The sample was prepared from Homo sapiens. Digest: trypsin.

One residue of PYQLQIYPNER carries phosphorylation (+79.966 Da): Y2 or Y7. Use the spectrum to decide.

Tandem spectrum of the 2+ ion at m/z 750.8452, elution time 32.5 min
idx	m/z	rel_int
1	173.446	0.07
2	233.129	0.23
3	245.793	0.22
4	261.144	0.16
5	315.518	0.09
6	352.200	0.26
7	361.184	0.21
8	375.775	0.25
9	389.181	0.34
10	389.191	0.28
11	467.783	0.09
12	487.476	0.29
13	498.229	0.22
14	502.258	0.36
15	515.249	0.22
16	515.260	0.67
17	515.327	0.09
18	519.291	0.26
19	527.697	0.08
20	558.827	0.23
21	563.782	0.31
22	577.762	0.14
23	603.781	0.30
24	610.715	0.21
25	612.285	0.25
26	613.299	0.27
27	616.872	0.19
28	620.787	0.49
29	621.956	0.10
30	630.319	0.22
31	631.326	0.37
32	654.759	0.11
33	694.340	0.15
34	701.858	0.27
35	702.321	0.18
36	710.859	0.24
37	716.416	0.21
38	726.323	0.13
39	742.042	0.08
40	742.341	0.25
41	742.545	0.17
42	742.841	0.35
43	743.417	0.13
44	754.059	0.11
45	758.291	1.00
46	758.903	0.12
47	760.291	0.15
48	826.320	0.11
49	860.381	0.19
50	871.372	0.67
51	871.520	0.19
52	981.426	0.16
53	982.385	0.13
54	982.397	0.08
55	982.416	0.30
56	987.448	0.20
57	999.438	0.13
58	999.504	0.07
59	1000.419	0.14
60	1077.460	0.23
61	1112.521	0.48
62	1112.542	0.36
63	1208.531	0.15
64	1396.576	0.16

The modification sits at Y7, so the peptide is PYQLQIY(+79.97)PNER. y9 2+ at 620.787, y5 at 758.291 and y6 at 871.372 can be matched with the modification on Y7, but not with it on Y2.

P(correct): 99%
Fragment ions: {"y5": 758.291, "y6": 871.372, "y4": 515.260, "y9 2+": 620.787, "y8": 1112.521, "b4": 502.258, "precursor-NH3 2+ M+1": 742.841, "b3": 389.181, "precursor-H3PO4 2+": 701.858, "b5-NH3": 613.299, "precursor-NH3 2+": 742.341, "y9-NH3 2+": 612.285, "a2": 233.129, "y4-NH3": 498.229, "b5": 630.319, "a3": 361.184, "y10 2+": 702.321, "y7-H2O": 981.426, "y7": 999.438, "b6": 743.417, "y7-NH3": 982.397}